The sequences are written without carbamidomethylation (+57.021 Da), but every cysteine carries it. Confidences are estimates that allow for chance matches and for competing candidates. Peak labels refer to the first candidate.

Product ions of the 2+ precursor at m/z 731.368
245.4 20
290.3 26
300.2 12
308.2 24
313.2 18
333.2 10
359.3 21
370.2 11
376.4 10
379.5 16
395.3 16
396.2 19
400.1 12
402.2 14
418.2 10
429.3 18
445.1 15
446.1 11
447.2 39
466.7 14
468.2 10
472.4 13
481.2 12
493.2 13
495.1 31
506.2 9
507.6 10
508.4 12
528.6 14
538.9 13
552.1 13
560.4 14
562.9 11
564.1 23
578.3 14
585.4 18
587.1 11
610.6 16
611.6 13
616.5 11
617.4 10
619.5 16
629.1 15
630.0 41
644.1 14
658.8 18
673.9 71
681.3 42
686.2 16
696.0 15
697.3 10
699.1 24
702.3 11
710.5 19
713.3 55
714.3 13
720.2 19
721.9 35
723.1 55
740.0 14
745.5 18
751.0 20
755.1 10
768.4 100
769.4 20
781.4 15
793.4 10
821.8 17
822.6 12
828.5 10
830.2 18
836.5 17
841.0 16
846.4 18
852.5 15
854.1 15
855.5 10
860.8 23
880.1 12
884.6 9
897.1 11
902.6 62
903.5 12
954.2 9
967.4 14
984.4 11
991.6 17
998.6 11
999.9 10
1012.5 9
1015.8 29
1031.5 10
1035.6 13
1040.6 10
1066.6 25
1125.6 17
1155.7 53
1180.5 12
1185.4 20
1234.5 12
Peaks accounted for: 300.2 = b3-18; 396.2 = y3; 447.2 = b4; 495.1 = y4; 508.4 = y8(2+); 673.9 = y11(2+); 681.3 = y5; 721.9 = p-18(2+); 768.4 = y6; 769.4 = y6 13C; 781.4 = b7; 902.6 = y7; 903.5 = y7 13C; 967.4 = b8; 998.6 = y8-17; 1066.6 = b9; 1180.5 = b10
Candidates, best first:
1. DSDELK(+6)SWVNEK(+6) - confident
Elemental formula: C50[13C]12H96N16O24
Matched intensity: 28%
Backbone bonds with an ion: 8 of 11
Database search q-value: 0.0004
Protein: Spectrin alpha chain, non-erythrocytic 1 (Sptan1, P16546)
Location: 581-592
Precursor neutral mass: 1460.721 Da

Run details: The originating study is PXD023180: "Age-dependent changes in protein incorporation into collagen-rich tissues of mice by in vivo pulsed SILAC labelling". The biological material was derived from Mus musculus. Experimental condition: treatment: pulsed SILAC heavy lysine diet. Proteins were subjected to digestion with trypsin. Note that fragmentation was by CID. Fragments were measured at unit resolution, so match them within 0.5 m/z.